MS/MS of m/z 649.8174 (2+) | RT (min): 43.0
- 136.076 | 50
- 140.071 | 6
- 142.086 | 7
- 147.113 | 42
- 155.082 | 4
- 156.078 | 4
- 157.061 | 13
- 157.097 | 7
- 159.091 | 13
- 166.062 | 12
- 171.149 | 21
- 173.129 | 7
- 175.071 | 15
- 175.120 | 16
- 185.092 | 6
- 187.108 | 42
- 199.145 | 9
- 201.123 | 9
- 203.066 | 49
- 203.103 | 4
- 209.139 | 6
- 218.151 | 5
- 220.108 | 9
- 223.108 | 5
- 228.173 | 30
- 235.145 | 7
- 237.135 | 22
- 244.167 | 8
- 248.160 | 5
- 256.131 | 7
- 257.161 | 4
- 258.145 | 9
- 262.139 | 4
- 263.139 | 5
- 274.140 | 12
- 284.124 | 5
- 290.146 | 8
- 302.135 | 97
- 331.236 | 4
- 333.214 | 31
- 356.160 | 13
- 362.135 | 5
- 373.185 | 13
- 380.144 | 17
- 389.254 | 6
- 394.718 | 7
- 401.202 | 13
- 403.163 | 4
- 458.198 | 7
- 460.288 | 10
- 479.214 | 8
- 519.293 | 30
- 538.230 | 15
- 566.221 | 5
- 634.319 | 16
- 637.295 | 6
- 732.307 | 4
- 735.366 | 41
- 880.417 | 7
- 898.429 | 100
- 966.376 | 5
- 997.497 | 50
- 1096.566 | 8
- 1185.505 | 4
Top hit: SDVVYTDWK(cm)K
ID confidence: likely
Measured neutral mass: 1297.620 Da
Fragment matches: 147.113 is y1; 333.214 is y2; 519.293 is y3; 634.319 is y4; 735.366 is y5; 898.429 is y6; 997.497 is y7; 1096.566 is y8; 203.066 is b2; 302.135 is b3; 401.202 is b4; 880.417 is y6-H2O; 284.124 is b3-H2O; 175.071 is a2; 274.140 is a3; 171.149 is int VV-CO; 199.145 is int VV; 235.145 is int VY-CO; 263.139 is int VY; 362.135 is int YTD-H2O; 373.185 is int WK(cm); 380.144 is int YTD; 403.163 is int TDW; 479.214 is int VYTD; 566.221 is int YTDW; 136.076 is Imm-Y; 159.091 is Imm-W

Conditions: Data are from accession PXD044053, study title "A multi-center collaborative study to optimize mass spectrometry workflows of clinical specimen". Sample organism: Homo sapiens. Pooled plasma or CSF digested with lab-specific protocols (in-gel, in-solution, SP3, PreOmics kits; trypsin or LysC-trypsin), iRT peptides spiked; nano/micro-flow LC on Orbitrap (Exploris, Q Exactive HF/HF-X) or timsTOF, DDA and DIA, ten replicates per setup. Peptides were produced with trypsin as the protease. Tandem mass spectra were obtained by HCD.